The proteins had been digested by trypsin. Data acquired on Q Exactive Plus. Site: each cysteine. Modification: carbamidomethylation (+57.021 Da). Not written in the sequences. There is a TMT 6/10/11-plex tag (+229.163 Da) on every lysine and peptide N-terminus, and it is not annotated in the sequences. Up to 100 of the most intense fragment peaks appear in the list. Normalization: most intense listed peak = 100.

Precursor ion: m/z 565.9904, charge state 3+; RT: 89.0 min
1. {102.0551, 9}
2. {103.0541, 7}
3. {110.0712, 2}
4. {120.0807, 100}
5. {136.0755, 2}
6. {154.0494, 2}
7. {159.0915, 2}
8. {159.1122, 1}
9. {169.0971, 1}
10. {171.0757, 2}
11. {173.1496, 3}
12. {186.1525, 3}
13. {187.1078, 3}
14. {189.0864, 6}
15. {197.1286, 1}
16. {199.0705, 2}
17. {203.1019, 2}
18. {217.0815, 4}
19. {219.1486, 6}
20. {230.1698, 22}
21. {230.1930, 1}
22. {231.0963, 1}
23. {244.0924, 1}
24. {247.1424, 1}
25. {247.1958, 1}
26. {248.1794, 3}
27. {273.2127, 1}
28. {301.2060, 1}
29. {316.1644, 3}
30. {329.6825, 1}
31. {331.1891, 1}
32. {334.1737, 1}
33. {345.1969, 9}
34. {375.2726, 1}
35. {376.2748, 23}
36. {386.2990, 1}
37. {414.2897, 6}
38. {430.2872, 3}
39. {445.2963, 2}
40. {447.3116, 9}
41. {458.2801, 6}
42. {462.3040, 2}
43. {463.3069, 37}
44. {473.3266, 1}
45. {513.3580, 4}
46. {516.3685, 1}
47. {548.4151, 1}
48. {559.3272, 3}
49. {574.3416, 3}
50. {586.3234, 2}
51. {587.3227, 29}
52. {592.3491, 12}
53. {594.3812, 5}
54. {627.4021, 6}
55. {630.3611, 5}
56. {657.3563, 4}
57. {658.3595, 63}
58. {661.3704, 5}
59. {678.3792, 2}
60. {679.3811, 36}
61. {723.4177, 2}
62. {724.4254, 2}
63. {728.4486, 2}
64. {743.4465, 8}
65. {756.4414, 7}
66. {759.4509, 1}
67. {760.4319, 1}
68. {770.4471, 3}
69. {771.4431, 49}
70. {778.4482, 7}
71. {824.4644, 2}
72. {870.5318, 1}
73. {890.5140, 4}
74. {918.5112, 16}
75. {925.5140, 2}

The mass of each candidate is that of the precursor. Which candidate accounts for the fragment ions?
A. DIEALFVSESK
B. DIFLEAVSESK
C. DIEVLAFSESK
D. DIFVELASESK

The answer is A, DIEALFVSESK.

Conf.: firm, 99%
Fragment matches: 376.27 (y(1)) | 463.31 (y(2)) | 592.35 (y(3)) | 679.38 (y(4)) | 778.45 (y(5)) | 925.51 (y(6)) | 345.20 (b(1)) | 458.28 (b(2)) | 587.32 (b(3)) | 658.36 (b(4)) | 771.44 (b(5)) | 918.51 (b(6)) | 445.30 (y(2)-H2O) | 574.34 (y(3)-H2O) | 661.37 (y(4)-H2O) | 331.19 (y(4)-H2O++) | 760.43 (y(5)-H2O) | 430.29 (a(2)) | 559.33 (a(3)) | 630.36 (a(4)) | 743.45 (a(5)) | 890.51 (a(6)) | 159.11 (internal VS-CO) | 169.10 (internal VS-H2O) | 187.11 (internal VS) | 189.09 (internal SE-CO) | 199.07 (internal SE-H2O) | 217.08 (internal SE) | 219.15 (internal FV-CO) | 247.14 (internal FV) | 316.16 (internal FVS-H2O) | 334.17 (internal FVS) | 102.06 (imm(E)) | 120.08 (imm(F)) | 230.17 (intact tag)